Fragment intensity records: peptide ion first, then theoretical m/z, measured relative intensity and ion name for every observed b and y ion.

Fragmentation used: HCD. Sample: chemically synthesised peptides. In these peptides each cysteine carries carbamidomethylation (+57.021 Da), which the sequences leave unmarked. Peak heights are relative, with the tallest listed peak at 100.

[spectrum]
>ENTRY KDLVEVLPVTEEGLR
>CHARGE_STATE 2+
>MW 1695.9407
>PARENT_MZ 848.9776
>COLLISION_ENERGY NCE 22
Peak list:
mz 175.119 abund 3.0 [y(1)]
mz 244.129 abund 12.0 [b(2)]
mz 345.224 abund 5.0 [y(3)]
mz 357.213 abund 10.0 [b(3)]
mz 456.282 abund 19.0 [b(4)]
mz 474.267 abund 4.0 [y(4)]
mz 585.324 abund 15.0 [b(5)]
mz 684.393 abund 29.0 [b(6)]
mz 704.357 abund 4.0 [y(6)]
mz 705.380 abund 2.0 [b(13)^2+]
mz 797.477 abund 67.0 [b(7)]
mz 803.426 abund 2.0 [y(7)]
mz 900.479 abund 100.0 [y(8)]
mz 1013.563 abund 38.0 [y(9)]
mz 1112.631 abund 20.0 [y(10)]
mz 1223.688 abund 1.0 [b(11)]
mz 1241.674 abund 27.0 [y(11)]
mz 1340.742 abund 6.0 [y(12)]
mz 1352.731 abund 2.0 [b(12)]
mz 1453.826 abund 4.0 [y(13)]
mz 1568.853 abund 4.0 [y(14)]

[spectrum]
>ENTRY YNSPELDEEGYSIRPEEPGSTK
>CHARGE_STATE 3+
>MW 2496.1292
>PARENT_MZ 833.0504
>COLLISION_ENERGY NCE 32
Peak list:
mz 147.113 abund 13.3 [y(1)]
mz 248.160 abund 14.4 [y(2)]
mz 278.114 abund 100.0 [b(2)]
mz 335.193 abund 8.9 [y(3)]
mz 365.146 abund 27.8 [b(3)]
mz 489.267 abund 74.5 [y(5)]
mz 557.299 abund 2.2 [y(10)^2+]
mz 600.815 abund 7.8 [y(11)^2+]
mz 618.309 abund 8.9 [y(6)]
mz 682.346 abund 3.3 [y(12)^2+]
mz 704.325 abund 3.3 [b(6)]
mz 710.857 abund 27.8 [y(13)^2+]
mz 775.378 abund 22.2 [y(14)^2+]
mz 839.900 abund 36.7 [y(15)^2+]
mz 844.405 abund 18.9 [y(8)]
mz 897.413 abund 70.0 [y(16)^2+]
mz 953.955 abund 74.5 [y(17)^2+]
mz 1000.506 abund 13.3 [y(9)]
mz 1018.476 abund 37.8 [y(18)^2+]
mz 1067.003 abund 82.2 [y(19)^2+]
mz 1110.519 abund 35.5 [y(20)^2+]
mz 1113.590 abund 5.6 [y(10)]
mz 1167.540 abund 5.6 [y(21)^2+]
mz 1200.622 abund 13.3 [y(11)]
mz 1363.685 abund 3.3 [y(12)]
mz 1420.707 abund 15.6 [y(13)]
mz 1549.749 abund 5.6 [y(14)]
mz 1678.792 abund 3.3 [y(15)]

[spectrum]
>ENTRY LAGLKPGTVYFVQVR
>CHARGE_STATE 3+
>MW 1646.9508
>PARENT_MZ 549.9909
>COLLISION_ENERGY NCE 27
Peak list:
mz 175.119 abund 7.0 [y(1)]
mz 185.128 abund 31.0 [b(2)]
mz 242.150 abund 7.0 [b(3)]
mz 251.161 abund 4.0 [y(4)^2+]
mz 274.187 abund 6.0 [y(2)]
mz 324.695 abund 9.0 [y(5)^2+]
mz 355.234 abund 3.0 [b(4)]
mz 402.246 abund 27.0 [y(3)]
mz 406.227 abund 13.0 [y(6)^2+]
mz 419.263 abund 3.0 [b(9)^2+]
mz 500.795 abund 2.0 [b(10)^2+]
mz 501.314 abund 65.0 [y(4)]
mz 574.329 abund 2.0 [b(11)^2+]
mz 583.322 abund 8.0 [y(10)^2+]
mz 647.369 abund 20.0 [y(11)^2+]
mz 648.383 abund 73.0 [y(5)]
mz 703.911 abund 4.0 [y(12)^2+]
mz 732.422 abund 100.0 [y(13)^2+]
mz 738.451 abund 23.0 [b(8)]
mz 767.941 abund 70.0 [y(14)^2+]
mz 811.446 abund 61.0 [y(6)]
mz 837.519 abund 54.0 [b(9)]
mz 910.515 abund 4.0 [y(7)]
mz 1000.583 abund 19.0 [b(10)]
mz 1068.584 abund 2.0 [y(9)]
mz 1147.651 abund 4.0 [b(11)]
mz 1165.636 abund 50.0 [y(10)]

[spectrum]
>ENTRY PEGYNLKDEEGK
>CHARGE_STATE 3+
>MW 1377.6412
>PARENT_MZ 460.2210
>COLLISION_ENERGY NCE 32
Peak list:
mz 147.113 abund 100.0 [y(1)]
mz 204.134 abund 74.0 [y(2)]
mz 227.103 abund 41.0 [b(2)]
mz 284.124 abund 13.0 [b(3)]
mz 333.177 abund 20.0 [y(3)]
mz 353.174 abund 8.0 [y(6)^2+]
mz 447.187 abund 12.0 [b(4)]
mz 459.222 abund 4.0 [b(8)^2+]
mz 462.219 abund 12.0 [y(4)]
mz 466.738 abund 13.0 [y(8)^2+]
mz 523.743 abund 7.0 [b(9)^2+]
mz 548.269 abund 11.0 [y(9)^2+]
mz 576.780 abund 35.0 [y(10)^2+]
mz 577.246 abund 70.0 [y(5)]
mz 641.302 abund 42.0 [y(11)^2+]
mz 674.314 abund 17.0 [b(6)]
mz 705.341 abund 46.0 [y(6)]
mz 818.425 abund 19.0 [y(7)]
mz 932.468 abund 14.0 [y(8)]

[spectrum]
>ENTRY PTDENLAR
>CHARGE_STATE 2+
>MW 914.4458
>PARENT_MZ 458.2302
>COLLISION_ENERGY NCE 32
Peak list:
mz 175.119 abund 11.0 [y(1)]
mz 199.108 abund 9.0 [b(2)]
mz 246.156 abund 5.0 [y(2)]
mz 314.135 abund 4.0 [b(3)]
mz 359.240 abund 4.0 [y(3)]
mz 443.177 abund 2.0 [b(4)]
mz 473.283 abund 16.0 [y(4)]
mz 557.220 abund 1.0 [b(5)]
mz 602.326 abund 30.0 [y(5)]
mz 717.353 abund 64.0 [y(6)]
mz 818.400 abund 100.0 [y(7)]

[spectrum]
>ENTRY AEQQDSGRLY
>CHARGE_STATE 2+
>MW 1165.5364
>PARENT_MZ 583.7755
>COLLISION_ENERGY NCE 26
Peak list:
mz 182.081 abund 22.2 [y(1)]
mz 201.087 abund 46.3 [b(2)]
mz 295.165 abund 13.0 [y(2)]
mz 329.146 abund 35.2 [b(3)]
mz 419.706 abund 5.6 [y(7)^2+]
mz 436.696 abund 18.5 [b(8)^2+]
mz 451.266 abund 5.6 [y(3)]
mz 457.204 abund 7.4 [b(4)]
mz 483.736 abund 55.6 [y(8)^2+]
mz 493.239 abund 9.3 [b(9)^2+]
mz 508.288 abund 25.9 [y(4)]
mz 548.257 abund 3.7 [y(9)^2+]
mz 572.231 abund 5.6 [b(5)]
mz 595.320 abund 55.6 [y(5)]
mz 659.263 abund 3.7 [b(6)]
mz 710.347 abund 100.0 [y(6)]
mz 838.405 abund 98.1 [y(7)]
mz 872.386 abund 16.7 [b(8)]
mz 966.464 abund 53.7 [y(8)]
mz 985.470 abund 11.1 [b(9)]
mz 1095.506 abund 1.9 [y(9)]

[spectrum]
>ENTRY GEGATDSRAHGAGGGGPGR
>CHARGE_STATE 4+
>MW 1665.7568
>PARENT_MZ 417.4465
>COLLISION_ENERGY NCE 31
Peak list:
mz 165.100 abund 28.0 [y(3)^2+]
mz 175.119 abund 12.0 [y(1)]
mz 187.071 abund 55.0 [b(2)]
mz 193.611 abund 6.0 [y(4)^2+]
mz 232.140 abund 16.0 [y(2)]
mz 244.093 abund 8.0 [b(3)]
mz 329.193 abund 23.0 [y(3)]
mz 379.527 abund 27.0 [y(13)^3+]
mz 386.215 abund 14.0 [y(4)]
mz 411.702 abund 7.0 [y(10)^2+]
mz 417.869 abund 8.0 [y(14)^3+]
mz 443.236 abund 21.0 [y(5)]
mz 451.552 abund 31.0 [y(15)^3+]
mz 475.231 abund 16.0 [y(16)^3+]
mz 491.720 abund 5.0 [b(10)^2+]
mz 494.238 abund 45.0 [y(17)^3+]
mz 500.258 abund 32.0 [y(6)]
mz 525.271 abund 5.0 [y(12)^2+]
mz 557.279 abund 100.0 [y(7)]
mz 568.787 abund 82.0 [y(13)^2+]
mz 626.300 abund 64.0 [y(14)^2+]
mz 628.316 abund 36.0 [y(8)]
mz 676.824 abund 81.0 [y(15)^2+]
mz 685.338 abund 66.0 [y(9)]
mz 893.434 abund 4.0 [y(11)]

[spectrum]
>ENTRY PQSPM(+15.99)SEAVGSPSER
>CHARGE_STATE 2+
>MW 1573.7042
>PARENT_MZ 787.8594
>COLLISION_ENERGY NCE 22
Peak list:
mz 175.119 abund 10.0 [y(1)]
mz 226.119 abund 66.0 [b(2)]
mz 313.151 abund 86.0 [b(3)]
mz 488.246 abund 54.0 [y(4)]
mz 557.239 abund 11.0 [b(5)]
mz 575.278 abund 14.0 [y(5)]
mz 631.788 abund 41.0 [y(12)^2+]
mz 632.300 abund 92.0 [y(6)]
mz 675.304 abund 79.0 [y(13)^2+]
mz 731.368 abund 22.0 [y(7)]
mz 739.333 abund 19.0 [y(14)^2+]
mz 773.313 abund 25.0 [b(7)]
mz 802.405 abund 33.0 [y(8)]
mz 844.351 abund 16.0 [b(8)]
mz 931.448 abund 5.0 [y(9)]
mz 943.419 abund 46.0 [b(9)]
mz 1000.440 abund 5.0 [b(10)]
mz 1018.480 abund 11.0 [y(10)]
mz 1087.472 abund 27.0 [b(11)]
mz 1262.568 abund 100.0 [y(12)]
mz 1349.600 abund 98.0 [y(13)]
mz 1400.600 abund 4.0 [b(14)]

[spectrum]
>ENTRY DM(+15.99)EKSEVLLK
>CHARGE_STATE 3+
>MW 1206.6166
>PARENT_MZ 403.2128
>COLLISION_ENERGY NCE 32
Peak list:
mz 147.113 abund 100.0 [y(1)]
mz 187.144 abund 7.0 [y(3)^2+]
mz 236.678 abund 4.0 [y(4)^2+]
mz 260.197 abund 82.0 [y(2)]
mz 263.070 abund 14.0 [b(2)]
mz 368.645 abund 2.0 [b(6)^2+]
mz 373.281 abund 68.0 [y(3)]
mz 392.112 abund 9.0 [b(3)]
mz 408.763 abund 8.0 [y(7)^2+]
mz 472.349 abund 33.0 [y(4)]
mz 473.284 abund 2.0 [y(8)^2+]
mz 520.207 abund 4.0 [b(4)]
mz 546.802 abund 3.0 [y(9)^2+]
mz 601.392 abund 6.0 [y(5)]
mz 607.239 abund 6.0 [b(5)]
mz 688.424 abund 25.0 [y(6)]
mz 736.282 abund 10.0 [b(6)]
mz 816.519 abund 2.0 [y(7)]
mz 835.350 abund 5.0 [b(7)]